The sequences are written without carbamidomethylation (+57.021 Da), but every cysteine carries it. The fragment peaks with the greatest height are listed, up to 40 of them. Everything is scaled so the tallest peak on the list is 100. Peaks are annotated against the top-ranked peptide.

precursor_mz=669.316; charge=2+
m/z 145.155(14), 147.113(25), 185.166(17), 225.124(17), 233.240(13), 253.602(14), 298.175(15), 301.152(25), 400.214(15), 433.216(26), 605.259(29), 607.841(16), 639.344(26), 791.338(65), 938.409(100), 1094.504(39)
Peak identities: y(4) 433.216 | y(6) +GD 605.259 | y(7) +W 791.338 | y(8) +F 938.409 | y(10) +GV 1094.504 | b(4) 301.152 | b(5) +V 400.214
Best match: SGVGVFWGDGSNR
Confidence in the match: 0.99
Close rivals: -
Modifications: none
Formula: C58H84N18O19
Share of listed intensity explained: 66%
Bond coverage: 6 of 12
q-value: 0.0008
From protein: Ribonuclease H (BV898_16291, A0A9X6RKZ7)
Protein positions: 107-119
Protein's organism: Hypsibius exemplaris
Neutral mass: 1336.617 Da
Residues whose order the peaks leave open: S1-V3, G8-D9, G10-R13

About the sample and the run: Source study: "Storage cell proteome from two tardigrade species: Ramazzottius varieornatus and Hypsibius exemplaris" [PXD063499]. Organisms in this study: Ramazzottius varieornatus and Hypsibius exemplaris. Sample details: material: storage cells; treatment: starved 48 h. Proteins were subjected to digestion with trypsin. How were the spectra acquired? On Orbitrap Exploris 480, using HCD.